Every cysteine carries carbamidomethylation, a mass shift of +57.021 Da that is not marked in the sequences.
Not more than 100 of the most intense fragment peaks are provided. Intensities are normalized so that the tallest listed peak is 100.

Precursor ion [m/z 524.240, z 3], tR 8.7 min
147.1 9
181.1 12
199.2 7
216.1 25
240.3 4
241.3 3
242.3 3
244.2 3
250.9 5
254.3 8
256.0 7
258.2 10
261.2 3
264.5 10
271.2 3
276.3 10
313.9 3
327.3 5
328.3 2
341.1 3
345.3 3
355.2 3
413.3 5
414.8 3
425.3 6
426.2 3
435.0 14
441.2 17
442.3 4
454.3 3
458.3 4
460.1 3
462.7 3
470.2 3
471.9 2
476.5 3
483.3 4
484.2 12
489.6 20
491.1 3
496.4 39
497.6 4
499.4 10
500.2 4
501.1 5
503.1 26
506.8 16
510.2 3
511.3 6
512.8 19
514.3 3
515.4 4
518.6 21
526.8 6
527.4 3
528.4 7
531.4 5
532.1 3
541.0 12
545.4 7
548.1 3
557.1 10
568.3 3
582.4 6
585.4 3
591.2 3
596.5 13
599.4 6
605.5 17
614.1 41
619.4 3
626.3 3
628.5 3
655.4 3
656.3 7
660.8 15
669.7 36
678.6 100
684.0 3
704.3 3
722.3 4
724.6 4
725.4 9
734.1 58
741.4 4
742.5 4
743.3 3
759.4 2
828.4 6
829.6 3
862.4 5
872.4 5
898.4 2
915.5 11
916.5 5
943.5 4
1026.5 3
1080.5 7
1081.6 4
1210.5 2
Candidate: SQENDELRDAHEK (firm, 99%)
PTMs: none
Theoretical neutral mass: 1569.7019 Da
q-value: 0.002
Protein's organism: Homo sapiens
Assignments: y11++ at 678.6, y10++ at 614.1, y11-H2O++ or y11-NH3++ at 669.7, b2 at 216.1, prec-H2O+++ at 518.6, b4-H2O at 441.2, y7++ at 435.0, y4 at 484.2, y2 at 276.3, y8++ at 499.4, y9++ at 557.1, y2-H2O at 258.2, y1 at 147.1, y5 at 599.4, y3 at 413.3, b3 at 345.3

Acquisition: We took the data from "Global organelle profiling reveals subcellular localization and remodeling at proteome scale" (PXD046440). Species listed for the study: Homo sapiens and Human coronavirus OC43. Conditions of this sample: strain: HEK293; material: cells. Proteolysis was carried out with trypsin. Recorded with HCD fragmentation (instrument: Orbitrap Fusion Lumos). Fragment m/z values are accurate only to about 0.5.